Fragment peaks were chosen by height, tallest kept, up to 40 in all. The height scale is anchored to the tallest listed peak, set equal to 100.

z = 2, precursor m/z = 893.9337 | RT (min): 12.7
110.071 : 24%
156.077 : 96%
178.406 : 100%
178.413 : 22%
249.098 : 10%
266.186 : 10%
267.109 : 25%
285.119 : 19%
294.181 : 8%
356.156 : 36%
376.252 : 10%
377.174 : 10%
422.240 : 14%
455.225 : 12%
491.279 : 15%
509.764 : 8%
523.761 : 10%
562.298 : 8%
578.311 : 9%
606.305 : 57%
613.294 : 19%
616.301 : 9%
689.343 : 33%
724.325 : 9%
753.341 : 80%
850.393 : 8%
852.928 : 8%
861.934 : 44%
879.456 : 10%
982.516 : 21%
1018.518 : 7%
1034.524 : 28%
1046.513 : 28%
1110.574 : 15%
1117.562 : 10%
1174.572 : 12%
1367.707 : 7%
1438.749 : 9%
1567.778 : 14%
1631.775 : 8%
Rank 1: [+304.2071]-ADDM[+15.9949]PPVQGTVAEH (confident)
Chemical formula: C69[13C]7H120N18[15N]2O27S
Monoisotopic mass: 1785.8528 Da
Error: +0.0 ppm
Share of listed intensity explained: 74%
Backbone bonds with an ion: 11 of 13
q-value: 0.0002
From protein: Biorientation of chromosomes in cell division protein 1-like 1 (BOD1L1, Q8NFC6)
Neutral mass: 1785.853 Da
Order not fixed by the main ion series: P6-V7, G9-T10
What each peak is:
156.08,y1
753.34,b4
606.31,b3
861.93,parent-CH4SO++
356.16,y3
689.34,b4-CH4SO
1046.51,b7
1034.52,y10
267.11,y2-H2O
110.07,Imm-H
982.52,b7-CH4SO
285.12,y2
613.29,y6
1110.57,b8-CH4SO
491.28,b2
422.24,int(PPVQ)
1174.57,b8
455.23,y4
1117.56,y11-CH4SO
376.25,b1
724.33,y7-NH3
578.31,a3
1438.75,b12-CH4SO
850.39,b5
294.18,int(PPV)
1367.71,b11-CH4SO
1018.52,a7

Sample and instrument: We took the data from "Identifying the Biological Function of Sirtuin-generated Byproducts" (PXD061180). Organism(s): Homo sapiens. Conditions of this sample: strain: HCT116; material: cell lysate; extract: soluble fraction after 48-58 °C heat gradient; multiplexed treatments: water control, O-acetyl-ADP-ribose, ADP-ribose, nicotinamide, NAD, AMP (1 mM each). Proteolysis: trypsin. Fragmentation was carried out by HCD, with Orbitrap Fusion Lumos as the instrument.